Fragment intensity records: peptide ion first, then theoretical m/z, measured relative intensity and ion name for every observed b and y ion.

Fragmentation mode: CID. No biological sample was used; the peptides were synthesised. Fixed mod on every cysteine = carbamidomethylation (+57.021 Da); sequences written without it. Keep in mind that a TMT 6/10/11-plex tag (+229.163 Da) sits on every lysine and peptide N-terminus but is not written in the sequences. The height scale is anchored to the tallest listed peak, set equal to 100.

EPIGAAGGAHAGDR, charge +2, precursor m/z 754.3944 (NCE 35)
    347.167 -> I=2 y3
    359.213 -> I=43 b1
    418.204 -> I=3 y4
    456.266 -> I=4 b2
    470.223 -> I=2 y11^2+
    545.796 -> I=10 b10^2+
    555.263 -> I=4 y5
    569.350 -> I=9 b3
    575.292 -> I=12 y13^2+
    581.314 -> I=4 b11^2+
    609.825 -> I=2 b12^2+
    626.371 -> I=10 b4
    667.339 -> I=12 b13^2+
    683.322 -> I=5 y7
    697.408 -> I=14 b5
    740.343 -> I=10 y8
    768.445 -> I=5 b6
    811.381 -> I=13 y9
    825.467 -> I=3 b7
    882.488 -> I=10 b8
    939.439 -> I=22 y11
    953.525 -> I=11 b9
    1052.523 -> I=3 y12
    1090.584 -> I=5 b10
    1149.576 -> I=100 y13
    1161.621 -> I=3 b11
    1333.670 -> I=26 b13

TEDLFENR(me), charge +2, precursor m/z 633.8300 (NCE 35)
    189.135 -> I=4 y1
    303.178 -> I=40 y2
    331.218 -> I=4 b1
    432.220 -> I=4 y3
    460.260 -> I=11 b2
    575.287 -> I=100 b3
    579.289 -> I=5 y4
    688.371 -> I=21 b4
    692.373 -> I=83 y5
    807.400 -> I=17 y6
    835.440 -> I=25 b5
    936.442 -> I=16 y7
    964.482 -> I=79 b6
    1078.525 -> I=21 b7

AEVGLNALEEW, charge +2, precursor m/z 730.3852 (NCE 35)
    301.207 -> I=3 b1
    334.140 -> I=21 y2
    430.250 -> I=11 b2
    463.182 -> I=18 y3
    529.318 -> I=25 b3
    576.266 -> I=37 y4
    586.340 -> I=4 b4
    647.304 -> I=11 y5
    699.424 -> I=46 b5
    761.346 -> I=18 y6
    813.467 -> I=22 b6
    884.504 -> I=58 b7
    931.452 -> I=14 y8
    997.588 -> I=100 b8
    1030.520 -> I=6 y9
    1126.631 -> I=78 b9
    1159.563 -> I=3 y10
    1255.673 -> I=44 b10

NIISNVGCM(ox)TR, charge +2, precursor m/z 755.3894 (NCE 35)
    344.213 -> I=71 b1
    457.297 -> I=100 b2
    570.381 -> I=100 b3
    640.254 -> I=43 y5
    657.413 -> I=29 b4
    771.456 -> I=29 b5
    853.365 -> I=29 y7
    870.525 -> I=71 b6
    927.546 -> I=14 b7
    940.398 -> I=71 y8
    1053.482 -> I=71 y9
    1087.577 -> I=29 b8
    1166.566 -> I=29 y10

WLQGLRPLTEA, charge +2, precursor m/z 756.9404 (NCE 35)
    320.145 -> I=2 y3
    343.695 -> I=34 y6^2+
    400.237 -> I=3 y7^2+
    416.250 -> I=22 b1
    428.748 -> I=2 y8^2+
    433.229 -> I=4 y4
    492.303 -> I=22 b6^2+
    492.777 -> I=4 y9^2+
    529.334 -> I=19 b2
    530.282 -> I=14 y5
    540.829 -> I=7 b7^2+
    549.319 -> I=2 y10^2+
    597.371 -> I=43 b8^2+
    647.895 -> I=24 b9^2+
    657.392 -> I=47 b3
    686.383 -> I=18 y6
    712.417 -> I=100 b10^2+
    714.414 -> I=30 b4
    799.467 -> I=11 y7
    827.498 -> I=12 b5
    856.489 -> I=24 y8
    983.599 -> I=19 b6
    984.547 -> I=24 y9
    1080.652 -> I=4 b7
    1097.631 -> I=32 y10
    1193.736 -> I=2 b8
    1294.783 -> I=1 b9